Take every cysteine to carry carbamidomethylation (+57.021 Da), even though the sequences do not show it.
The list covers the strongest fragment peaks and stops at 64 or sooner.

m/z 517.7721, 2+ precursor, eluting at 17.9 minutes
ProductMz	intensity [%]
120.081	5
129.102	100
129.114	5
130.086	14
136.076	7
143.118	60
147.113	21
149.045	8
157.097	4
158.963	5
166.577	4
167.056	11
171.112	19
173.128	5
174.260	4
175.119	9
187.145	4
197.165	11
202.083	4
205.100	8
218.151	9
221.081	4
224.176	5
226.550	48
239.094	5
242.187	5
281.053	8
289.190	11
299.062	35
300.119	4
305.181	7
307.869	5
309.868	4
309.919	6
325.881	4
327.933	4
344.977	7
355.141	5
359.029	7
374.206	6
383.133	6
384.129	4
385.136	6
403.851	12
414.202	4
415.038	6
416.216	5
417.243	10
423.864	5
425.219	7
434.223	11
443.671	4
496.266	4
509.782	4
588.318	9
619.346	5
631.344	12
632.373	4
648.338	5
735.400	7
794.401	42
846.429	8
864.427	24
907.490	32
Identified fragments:
147.113 → y1+ +K
305.181 → y3+ +GT
434.223 → y4+ +E
864.427 → y8+
171.112 → b2+ +AV
129.102 → y1-H2O+
130.086 → y1-NH3+
416.216 → y4-H2O+
846.429 → y8-H2O+
143.118 → a2+
Candidate peptides:
1) AVESTIEGTK (99%)
Mods: none | Elemental formula: C43H75N11O18 | Calculated mass: 1033.5292 Da | Precursor error: +0.5 ppm | Matched intensity: 37% | Bonds covered: 4 of 9 | Precursor neutral mass: 1033.530 Da
Probably co-isolated: KLYDVQAAK [z=2] - y2+ 218.151, b2+ 242.187, y4+ 417.243, b5+ 619.346, y6+ 631.344, y7+ 794.401, y8+ 907.490

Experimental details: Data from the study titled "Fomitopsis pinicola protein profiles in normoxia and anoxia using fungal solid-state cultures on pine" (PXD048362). Sample from Fomitopsis pinicola. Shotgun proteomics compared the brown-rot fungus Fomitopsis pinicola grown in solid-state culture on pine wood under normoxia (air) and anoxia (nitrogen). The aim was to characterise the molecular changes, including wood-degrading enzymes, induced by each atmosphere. Enzymatic digestion was performed using trypsin. The peptides were measured on Orbitrap Exploris 480.